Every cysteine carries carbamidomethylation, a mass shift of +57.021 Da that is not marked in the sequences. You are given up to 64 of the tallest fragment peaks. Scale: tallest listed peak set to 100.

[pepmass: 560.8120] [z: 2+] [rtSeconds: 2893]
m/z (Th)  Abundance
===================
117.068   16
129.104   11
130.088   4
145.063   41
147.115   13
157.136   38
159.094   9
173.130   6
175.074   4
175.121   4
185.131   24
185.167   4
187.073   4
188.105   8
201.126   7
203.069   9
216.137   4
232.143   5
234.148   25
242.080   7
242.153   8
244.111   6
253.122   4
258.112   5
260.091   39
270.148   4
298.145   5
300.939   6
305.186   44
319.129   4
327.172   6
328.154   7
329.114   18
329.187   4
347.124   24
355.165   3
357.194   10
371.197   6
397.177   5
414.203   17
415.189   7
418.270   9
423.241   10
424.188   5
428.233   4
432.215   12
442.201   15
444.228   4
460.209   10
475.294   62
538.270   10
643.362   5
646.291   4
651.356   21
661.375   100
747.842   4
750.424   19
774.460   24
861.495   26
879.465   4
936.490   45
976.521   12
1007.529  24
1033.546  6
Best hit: IAGEVLDTFR (0.99)
PTMs: none | Error: +15.2 ppm | Cleavages seen: 8 of 9 | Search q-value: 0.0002 | Neutral mass: 1119.609 Da
Assignments: a(2) (157.136), y(1) (175.121), b(2) (185.131), b(3) (242.153), int AGE (258.112), b(4) (371.197), y(3) (423.241), y(4) (538.270), y(5) (651.356), y(6) (750.424), y(7) (879.465), y(8) (936.490), y(9) (1007.529)
Likely interfering peptide: SGDSLWGIASK (2+), giving b(2) (145.063), y(1) (147.115), y(2) (234.148), b(3) (260.091), y(3) (305.186), b(4) (347.124), y(4) (418.270), b(5) (460.209), y(5) (475.294), b(6) (646.291), y(6) (661.375), y(7) (774.460), y(8) (861.495), y(9) (976.521), y(10) (1033.546)

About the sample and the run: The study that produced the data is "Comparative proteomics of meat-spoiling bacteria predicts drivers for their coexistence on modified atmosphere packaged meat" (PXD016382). Proteolytic enzyme: trypsin. Setup: Q Exactive HF-X, HCD.